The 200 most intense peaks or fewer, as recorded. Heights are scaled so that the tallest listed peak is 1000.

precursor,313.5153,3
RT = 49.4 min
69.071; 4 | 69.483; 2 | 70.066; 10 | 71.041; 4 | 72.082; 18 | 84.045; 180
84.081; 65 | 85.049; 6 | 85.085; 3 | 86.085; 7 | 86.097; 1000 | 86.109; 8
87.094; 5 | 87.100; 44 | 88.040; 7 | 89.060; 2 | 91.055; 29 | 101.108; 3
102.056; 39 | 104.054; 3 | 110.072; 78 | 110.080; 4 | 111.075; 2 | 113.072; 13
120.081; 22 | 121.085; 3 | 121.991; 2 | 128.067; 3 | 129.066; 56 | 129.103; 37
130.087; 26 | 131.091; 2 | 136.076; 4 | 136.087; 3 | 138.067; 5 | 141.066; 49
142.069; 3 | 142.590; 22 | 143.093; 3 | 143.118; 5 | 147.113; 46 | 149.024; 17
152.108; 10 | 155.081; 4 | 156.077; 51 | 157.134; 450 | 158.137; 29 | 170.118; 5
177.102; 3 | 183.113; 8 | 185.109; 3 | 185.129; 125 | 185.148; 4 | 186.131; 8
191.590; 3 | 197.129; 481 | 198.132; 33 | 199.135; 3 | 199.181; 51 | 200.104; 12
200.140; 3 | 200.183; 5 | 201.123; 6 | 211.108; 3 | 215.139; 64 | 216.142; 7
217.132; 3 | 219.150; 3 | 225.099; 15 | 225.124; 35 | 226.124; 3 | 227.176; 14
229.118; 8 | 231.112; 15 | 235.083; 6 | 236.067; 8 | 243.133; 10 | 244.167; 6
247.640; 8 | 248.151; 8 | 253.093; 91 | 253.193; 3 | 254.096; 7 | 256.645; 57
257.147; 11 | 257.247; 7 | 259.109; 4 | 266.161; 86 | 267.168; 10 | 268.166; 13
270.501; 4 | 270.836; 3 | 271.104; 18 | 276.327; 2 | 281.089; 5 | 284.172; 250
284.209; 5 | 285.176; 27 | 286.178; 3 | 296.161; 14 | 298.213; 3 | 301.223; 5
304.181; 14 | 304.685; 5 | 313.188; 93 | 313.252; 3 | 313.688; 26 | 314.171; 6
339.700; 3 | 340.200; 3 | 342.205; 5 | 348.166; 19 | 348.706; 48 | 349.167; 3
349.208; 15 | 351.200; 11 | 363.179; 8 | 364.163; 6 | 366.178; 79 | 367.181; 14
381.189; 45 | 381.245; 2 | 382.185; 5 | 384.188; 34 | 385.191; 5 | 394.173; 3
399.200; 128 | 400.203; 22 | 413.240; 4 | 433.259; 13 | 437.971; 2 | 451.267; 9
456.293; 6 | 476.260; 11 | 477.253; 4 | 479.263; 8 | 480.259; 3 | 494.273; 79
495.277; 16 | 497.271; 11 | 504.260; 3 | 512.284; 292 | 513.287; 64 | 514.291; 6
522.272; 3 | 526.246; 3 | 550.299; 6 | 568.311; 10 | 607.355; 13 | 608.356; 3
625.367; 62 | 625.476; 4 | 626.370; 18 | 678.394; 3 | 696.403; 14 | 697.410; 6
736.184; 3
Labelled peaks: y1 +K at 147.11; y2 +H at 284.17; y2(2+) at 142.59; y3 +D at 399.20; y3(2+) at 200.10; y4 +L at 512.28; y4(2+) at 256.65; y5 +L at 625.37; y6 +A at 696.40; y6(2+) at 348.71; y7(3+) +L at 270.50; b2 +EL at 243.13; y1-H2O at 129.10; y1-NH3 at 130.09; y2-H2O at 266.16; y3-H2O at 381.19; y3-NH3(2+) at 191.59; y4-H2O at 494.27; y4-H2O(2+) at 247.64; y5-H2O at 607.36; y5-H2O(2+) at 304.18; y6-H2O at 678.39; y6-H2O(2+) at 339.70; b2-H2O at 225.12; b3-H2O at 296.16; a1 at 102.06; a2 at 215.14; internal LA-CO at 157.13; internal LA at 185.13; internal LL-CO at 199.18; internal LD-CO at 201.12; internal DH-CO at 225.10; internal LL at 227.18; internal LD at 229.12; internal DH at 253.09; internal LAL at 298.21; internal LLD at 342.21; internal LDH at 366.18; internal ALLD at 413.24; internal LLDH at 479.26; imm. E-H2O at 84.05; imm. K-NH3 at 84.08; imm. L/I at 86.10; imm. D at 88.04; imm. K at 101.11; imm. H at 110.07; imm. E-H2O 13C at 85.05; imm. K-NH3 13C at 85.09; imm. L/I 13C at 87.10; imm. H 13C at 111.08; y1-NH3 13C at 131.09; y2(2+) 13C at 143.09; internal LA-CO 13C at 158.14; internal LA 13C at 186.13; internal LL-CO 13C at 200.18; a2 13C at 216.14; internal DH 13C at 254.10; y4(2+) 13C at 257.15; y7(3+) 13C at 270.84; y2 13C at 285.18; y2 13C2 at 286.18; y5-H2O(2+) 13C at 304.69; y6(2+) 13C at 349.21; internal LDH 13C at 367.18; y3 13C at 400.20; y4-H2O 13C at 495.28; y4 13C at 513.29; y4 13C2 at 514.29; y5-H2O 13C at 608.36; y5 13C at 626.37; y6 13C at 697.41
Possible identities:
* ELALLDHK [99%]
Molecular formula: C42H71N11O13
Monoisotopic mass: 937.5233 Da
Precursor mass error: +0.8 ppm
Bonds covered: 7 of 7
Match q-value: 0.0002
Protein: Dihydroorotase (pyrC, D8DUT3)
Residues: 246-253
Organism: Segatella baroniae
Precursor neutral mass: 937.524 Da
Order not fixed by the main ion series: none

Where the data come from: Sample: Segatella baroniae B14. Conditions of this sample: strain: B14; material: cells; medium: M2-B. Protease: trypsin. MS instrument: Q Exactive HF | fragmentation: HCD.